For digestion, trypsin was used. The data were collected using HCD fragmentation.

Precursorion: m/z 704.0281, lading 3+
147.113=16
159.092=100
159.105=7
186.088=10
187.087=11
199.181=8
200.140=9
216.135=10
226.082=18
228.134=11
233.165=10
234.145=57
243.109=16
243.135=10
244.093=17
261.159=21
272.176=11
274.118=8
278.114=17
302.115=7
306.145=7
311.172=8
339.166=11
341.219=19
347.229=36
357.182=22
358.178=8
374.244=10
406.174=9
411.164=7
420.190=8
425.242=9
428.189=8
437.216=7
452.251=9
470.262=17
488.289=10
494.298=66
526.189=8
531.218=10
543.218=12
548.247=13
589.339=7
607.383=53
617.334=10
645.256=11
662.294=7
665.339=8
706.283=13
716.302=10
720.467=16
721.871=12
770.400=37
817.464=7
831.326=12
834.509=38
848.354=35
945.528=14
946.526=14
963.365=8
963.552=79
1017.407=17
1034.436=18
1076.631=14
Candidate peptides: {"AAYNQNADWIENLLFLSK": "secure"}
Modifications: none; Formula: C97H144N24O29; Cleavages seen: 14 of 17; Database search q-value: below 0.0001; Precursor neutral mass: 2109.062 Da; Order not shown by the fragments: A1-Y3, A7-D8
Assigned peaks:
  147.113 y1 +K
  234.145 y2 +S
  347.229 y3 +L
  494.298 y4 +F
  607.383 y5 +L
  720.467 y6 +L
  834.509 y7 +N
  963.552 y8 +E
  1076.631 y9 +I
  306.145 b3 +AAY
  420.190 b4 +N
  548.247 b5 +Q
  662.294 b6 +N
  848.354 b8 +AD
  1034.436 b9 +W
  216.135 y2-H2O
  946.526 y8-NH3
  531.218 b5-NH3
  716.302 b7-NH3
  831.326 b8-NH3
  1017.407 b9-NH3
  186.088 internal NA
  200.140 internal NL-CO
  226.082 internal EN-H2O
  228.134 internal NL
  233.165 internal LF-CO
  243.109 internal NQ
  243.135 internal IE
  244.093 internal EN
  261.159 internal LF
  274.118 internal DW-CO
  278.114 internal YN
  302.115 internal DW
  341.219 internal NLL
  374.244 internal LLF
  406.174 internal YNQ
  428.189 internal NQNA
  470.262 internal IENL
  488.289 internal NLLF
  159.092 W immonium